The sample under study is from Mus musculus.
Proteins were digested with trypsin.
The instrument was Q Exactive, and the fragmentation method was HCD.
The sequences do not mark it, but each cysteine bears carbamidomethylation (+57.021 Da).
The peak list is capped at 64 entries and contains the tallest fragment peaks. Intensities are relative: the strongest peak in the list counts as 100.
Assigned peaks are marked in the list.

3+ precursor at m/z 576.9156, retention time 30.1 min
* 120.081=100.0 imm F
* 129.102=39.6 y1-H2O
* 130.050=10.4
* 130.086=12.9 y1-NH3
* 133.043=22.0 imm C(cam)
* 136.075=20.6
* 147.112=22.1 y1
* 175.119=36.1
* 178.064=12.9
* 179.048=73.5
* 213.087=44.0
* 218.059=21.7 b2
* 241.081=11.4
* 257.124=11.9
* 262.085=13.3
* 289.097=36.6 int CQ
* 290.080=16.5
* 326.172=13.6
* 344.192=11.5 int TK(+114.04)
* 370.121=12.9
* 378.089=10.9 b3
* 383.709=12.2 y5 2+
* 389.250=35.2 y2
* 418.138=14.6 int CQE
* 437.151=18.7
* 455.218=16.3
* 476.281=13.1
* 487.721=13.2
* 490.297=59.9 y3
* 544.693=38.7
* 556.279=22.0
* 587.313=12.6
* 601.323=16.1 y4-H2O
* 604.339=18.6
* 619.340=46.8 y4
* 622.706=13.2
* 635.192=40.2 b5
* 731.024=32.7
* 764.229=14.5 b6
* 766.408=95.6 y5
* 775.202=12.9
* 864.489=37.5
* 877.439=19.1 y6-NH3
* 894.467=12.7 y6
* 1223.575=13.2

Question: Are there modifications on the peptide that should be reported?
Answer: Yes - a diglycine remnant of ubiquitin on K12.

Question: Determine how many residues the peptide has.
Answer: 13 residues.

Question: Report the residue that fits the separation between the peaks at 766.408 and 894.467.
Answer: A gap of 128.059 fits glutamine (Q), residue mass 128.059.

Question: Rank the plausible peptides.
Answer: GCCQEEAQFETK(+114.04)K
Assignment confidence: 99%

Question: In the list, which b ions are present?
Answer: b2, b3, b5 and b6.

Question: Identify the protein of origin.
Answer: Selenoprotein F (Selenof, Q9ERR7), residues 69 to 81.

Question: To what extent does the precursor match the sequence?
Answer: Compared with the calculated m/z (576.9154), the error amounts to +0.4 ppm.

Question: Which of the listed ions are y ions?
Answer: y1, y2, y3, y4, y5 and y6.